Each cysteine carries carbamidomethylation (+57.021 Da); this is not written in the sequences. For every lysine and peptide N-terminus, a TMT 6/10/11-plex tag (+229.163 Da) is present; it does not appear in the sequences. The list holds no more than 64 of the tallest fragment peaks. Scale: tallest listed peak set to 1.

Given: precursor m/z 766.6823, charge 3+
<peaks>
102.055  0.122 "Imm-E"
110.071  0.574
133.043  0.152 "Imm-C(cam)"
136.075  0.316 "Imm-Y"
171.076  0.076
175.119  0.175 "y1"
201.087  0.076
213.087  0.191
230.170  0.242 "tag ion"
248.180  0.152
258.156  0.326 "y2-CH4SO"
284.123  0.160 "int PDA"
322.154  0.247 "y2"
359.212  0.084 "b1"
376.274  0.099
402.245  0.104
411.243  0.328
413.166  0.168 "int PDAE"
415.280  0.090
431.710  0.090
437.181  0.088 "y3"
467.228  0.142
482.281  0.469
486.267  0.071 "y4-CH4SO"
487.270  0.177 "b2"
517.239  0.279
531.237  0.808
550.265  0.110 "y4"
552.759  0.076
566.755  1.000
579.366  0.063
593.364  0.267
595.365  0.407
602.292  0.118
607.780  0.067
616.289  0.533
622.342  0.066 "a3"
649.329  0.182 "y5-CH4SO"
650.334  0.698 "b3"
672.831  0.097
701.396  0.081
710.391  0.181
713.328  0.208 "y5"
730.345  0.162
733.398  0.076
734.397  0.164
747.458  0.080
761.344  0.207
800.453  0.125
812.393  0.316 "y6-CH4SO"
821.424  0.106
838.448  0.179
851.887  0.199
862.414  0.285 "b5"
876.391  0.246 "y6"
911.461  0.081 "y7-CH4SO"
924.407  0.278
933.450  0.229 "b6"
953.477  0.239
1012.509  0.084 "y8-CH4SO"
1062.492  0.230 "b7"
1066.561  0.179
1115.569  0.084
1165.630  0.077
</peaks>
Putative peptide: EQYPDAECTVYYIDM[+15.9949]R, almost certain, 99%
Modifications: oxidation on M15
Chemical formula: C97[13C]4H149N22[15N]O34S2
Matched intensity: 37%
Bonds covered: 12 of 15
Protein: CoB--CoM heterodisulfide reductase iron-sulfur subunit A family protein (DQK91_00235, A0A6P1ZKR0)
Residues: 272-287
Species: Oceanidesulfovibrio marinus
Order not shown by the fragments: P4-D5, C8-V10

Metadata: Sampled organism(s): Oceanidesulfovibrio marinus. Sample conditions: run type: fraction series; strain: CS1; material: cells. The proteins had been digested by trypsin. Fragmentation by HCD; spectra measured on Q Exactive Plus.